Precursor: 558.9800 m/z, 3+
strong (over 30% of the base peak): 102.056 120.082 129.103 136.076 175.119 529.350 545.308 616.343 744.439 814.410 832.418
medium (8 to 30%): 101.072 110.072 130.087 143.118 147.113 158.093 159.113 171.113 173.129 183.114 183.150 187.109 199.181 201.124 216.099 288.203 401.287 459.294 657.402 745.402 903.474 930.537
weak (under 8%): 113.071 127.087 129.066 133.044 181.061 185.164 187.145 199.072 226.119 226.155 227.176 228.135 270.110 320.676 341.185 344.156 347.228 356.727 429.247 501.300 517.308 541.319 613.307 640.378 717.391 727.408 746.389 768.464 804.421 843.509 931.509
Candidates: {"TRSTVAESVSQQILR": 0.90}
PTMs: none | Elemental formula: C69H123N23O25 | Error: +7.2 ppm | Species: Homo sapiens
Marked peaks: immonium Q 101.072 | immonium E 102.056 | internal-VA-CO 143.118 | y(1)-NH3 158.093 | internal-SV-CO 159.113 | internal-VA 171.113 | internal-TV-CO 173.129 | y(1) 175.119 | internal-TV-H2O 183.114 | internal-SV 187.109 | internal-IL-CO 199.181 | internal-TV 201.124 | internal-SQ 216.099 | internal-IL 227.176 | y(2) 288.203 | internal-SQQ 344.156 | y(3) 401.287 | a(5) 517.308 | y(4) 529.350 | b(5) 545.308 | b(6) 616.343 | y(5)-NH3 640.378 | y(5) 657.402 | y(6)-NH3 727.408 | y(6) 744.439 | a(8) 804.421 | b(8)-H2O 814.410 | b(8) 832.418 | y(7) 843.509 | y(8) 930.537

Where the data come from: Source organism: Homo sapiens. Proteins were subjected to digestion with trypsin. Acquired with HCD fragmentation.